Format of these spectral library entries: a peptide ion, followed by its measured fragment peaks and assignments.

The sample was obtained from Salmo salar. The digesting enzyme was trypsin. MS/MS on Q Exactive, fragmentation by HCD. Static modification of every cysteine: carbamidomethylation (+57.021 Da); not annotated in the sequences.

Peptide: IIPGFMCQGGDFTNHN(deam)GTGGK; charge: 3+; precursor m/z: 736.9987
<pre>
155.0812=73 internal PG;
159.0914=20;
162.3875=8;
173.1285=19;
175.0858=8;
175.1190=10;
177.1004=7;
181.0949=7;
186.1238=10 y2-H2O;
192.4998=7;
199.1801=81 a2;
204.0527=8;
204.1342=8 y2;
210.0240=10;
227.1760=10 b2;
261.1569=14 y3;
274.1545=9;
289.0962=12 internal CQ;
302.1499=100 internal PGF;
357.1903=11;
371.6058=8;
385.6561=9;
387.5796=10;
419.2246=46 y5;
506.3107=19;
517.2373=19 y10++;
534.2522=39 y6;
610.2528=11;
661.6121=20 y19+++;
671.3071=36 y7;
673.9373=10;
687.7859=15;
785.3569=15 y8;
797.4082=13;
844.3335=18;
886.4046=15 y9;
944.3825=17;
991.9103=15 y19++;
1033.4872=18 y10;
1262.5458=35 y13;
1374.5808=17
</pre>
Reliability: confident, 98%